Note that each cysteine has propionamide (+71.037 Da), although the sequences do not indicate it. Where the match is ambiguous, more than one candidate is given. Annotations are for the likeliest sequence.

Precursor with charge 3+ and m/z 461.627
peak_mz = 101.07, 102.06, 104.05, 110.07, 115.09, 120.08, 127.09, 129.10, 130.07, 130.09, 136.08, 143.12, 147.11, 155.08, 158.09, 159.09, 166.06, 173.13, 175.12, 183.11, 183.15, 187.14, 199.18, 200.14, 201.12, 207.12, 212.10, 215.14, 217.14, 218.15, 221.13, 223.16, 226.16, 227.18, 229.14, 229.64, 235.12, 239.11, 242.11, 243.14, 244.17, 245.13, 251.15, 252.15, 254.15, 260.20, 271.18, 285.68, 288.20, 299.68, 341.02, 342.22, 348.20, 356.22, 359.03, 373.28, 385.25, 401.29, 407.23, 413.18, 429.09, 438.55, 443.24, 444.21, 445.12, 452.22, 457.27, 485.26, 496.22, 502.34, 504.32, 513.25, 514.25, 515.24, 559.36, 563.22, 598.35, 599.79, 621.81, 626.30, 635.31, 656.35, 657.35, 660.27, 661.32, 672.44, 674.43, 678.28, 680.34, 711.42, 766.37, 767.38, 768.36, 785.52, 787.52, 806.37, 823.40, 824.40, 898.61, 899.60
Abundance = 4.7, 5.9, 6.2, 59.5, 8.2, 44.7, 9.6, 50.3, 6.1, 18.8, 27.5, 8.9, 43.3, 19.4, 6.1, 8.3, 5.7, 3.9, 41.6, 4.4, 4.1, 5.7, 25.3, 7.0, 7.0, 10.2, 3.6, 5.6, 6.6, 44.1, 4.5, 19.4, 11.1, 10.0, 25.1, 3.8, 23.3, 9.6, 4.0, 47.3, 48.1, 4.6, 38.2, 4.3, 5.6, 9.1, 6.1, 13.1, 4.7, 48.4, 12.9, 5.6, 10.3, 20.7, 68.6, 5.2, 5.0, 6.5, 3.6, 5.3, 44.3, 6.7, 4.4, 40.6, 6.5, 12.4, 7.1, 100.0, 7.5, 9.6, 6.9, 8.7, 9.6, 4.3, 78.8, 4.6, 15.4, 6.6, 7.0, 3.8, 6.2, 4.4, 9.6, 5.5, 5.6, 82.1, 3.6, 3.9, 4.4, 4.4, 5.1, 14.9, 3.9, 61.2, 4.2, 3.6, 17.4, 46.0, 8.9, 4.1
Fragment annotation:
* 175.12 = y1 +R
* 288.20 = y2 +L
* 401.29 = y3 +L
* 502.34 = y4 +T
* 559.36 = y5 +G
* 672.44 = y6 +L
* 785.52 = y7 +L
* 898.61 = y8 +I
* 251.15 = b2 +HL
* 348.20 = b3 +P
* 485.26 = b4 +H
* 243.14 = b4^2+
* 598.35 = b5 +I
* 299.68 = b5^2+
* 356.22 = b6^2+ +L
* 158.09 = y1-NH3
* 271.18 = y2-NH3
* 223.16 = a2
* 457.27 = a4
* 187.14 = int TL-CO
* 199.18 = int IL-CO
* 215.14 = int TL
* 227.18 = int IL
* 235.12 = int PH
* 110.07 = imm. H
Top hit: HLPHILLGTLLR 0.99
Calculated mass: 1381.8558 Da | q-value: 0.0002 | Source protein: HAUS augmin-like complex subunit 5 (HAUS5, O94927) | Protein's organism: Homo sapiens | Residues the ladder does not order: H1-L2

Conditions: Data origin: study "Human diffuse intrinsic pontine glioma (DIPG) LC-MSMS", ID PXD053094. This sample is of Homo sapiens origin. Conditions of this sample: material: anti-Flag immunoprecipitate from whole-cell lysate; extract: Flag affinity pull-down, SDS-PAGE gel bands. Protease for the digest: trypsin. Measured on Q Exactive HF (HCD).